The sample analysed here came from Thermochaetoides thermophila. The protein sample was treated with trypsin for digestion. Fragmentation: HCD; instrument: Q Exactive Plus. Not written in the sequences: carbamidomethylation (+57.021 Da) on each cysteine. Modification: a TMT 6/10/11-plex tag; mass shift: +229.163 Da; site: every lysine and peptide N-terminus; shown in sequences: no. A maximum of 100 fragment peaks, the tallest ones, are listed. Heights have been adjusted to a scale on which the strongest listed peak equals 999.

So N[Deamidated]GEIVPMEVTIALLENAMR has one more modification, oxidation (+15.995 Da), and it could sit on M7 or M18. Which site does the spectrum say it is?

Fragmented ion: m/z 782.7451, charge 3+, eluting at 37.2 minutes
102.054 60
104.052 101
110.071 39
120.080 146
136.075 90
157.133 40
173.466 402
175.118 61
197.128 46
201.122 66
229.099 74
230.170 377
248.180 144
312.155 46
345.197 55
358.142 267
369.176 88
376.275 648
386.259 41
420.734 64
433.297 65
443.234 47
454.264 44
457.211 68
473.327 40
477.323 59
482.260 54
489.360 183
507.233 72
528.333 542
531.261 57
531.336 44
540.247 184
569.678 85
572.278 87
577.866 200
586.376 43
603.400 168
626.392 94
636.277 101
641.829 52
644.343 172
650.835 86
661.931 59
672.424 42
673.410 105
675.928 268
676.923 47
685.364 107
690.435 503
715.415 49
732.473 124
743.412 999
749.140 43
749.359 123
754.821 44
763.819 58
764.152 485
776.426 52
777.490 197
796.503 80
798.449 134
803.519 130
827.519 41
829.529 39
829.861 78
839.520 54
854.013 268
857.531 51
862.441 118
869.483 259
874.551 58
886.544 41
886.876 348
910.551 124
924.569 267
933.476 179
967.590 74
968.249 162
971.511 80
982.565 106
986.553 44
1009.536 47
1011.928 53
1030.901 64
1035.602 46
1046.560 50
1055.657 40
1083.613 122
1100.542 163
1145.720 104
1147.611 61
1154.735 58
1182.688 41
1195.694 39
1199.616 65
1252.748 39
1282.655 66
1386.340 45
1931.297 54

The fragment evidence, y6 at 749.359, y8 at 933.476 and b8 at 1100.542, agrees with M18 but not with M7. The modification resides on M18; written in full, N[Deamidated]GEIVPMEVTIALLENAM[Oxidation]R.

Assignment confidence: almost certain, 99%
Assigned peaks:
immonium E	102.054
immonium M	104.052
y1	175.118
whole tag	230.170
b1	345.197
int(PME)	358.142
y4-CH4SO	443.234
int(VPME)	457.211
y4	507.233
b3	531.261
y5-CH4SO	572.278
y5	636.277
b4	644.343
y6-CH4SO	685.364
a5	715.415
b5	743.412
y6	749.359
y7-CH4SO	798.449
y7	862.441
y8-CH4SO	869.483
y8	933.476
b7	971.511
y9-CH4SO	982.565
y9	1046.560
y10-CH4SO	1083.613
b8	1100.542
y10	1147.611
y11-CH4SO	1182.688
b9	1199.616
b10-H2O	1282.655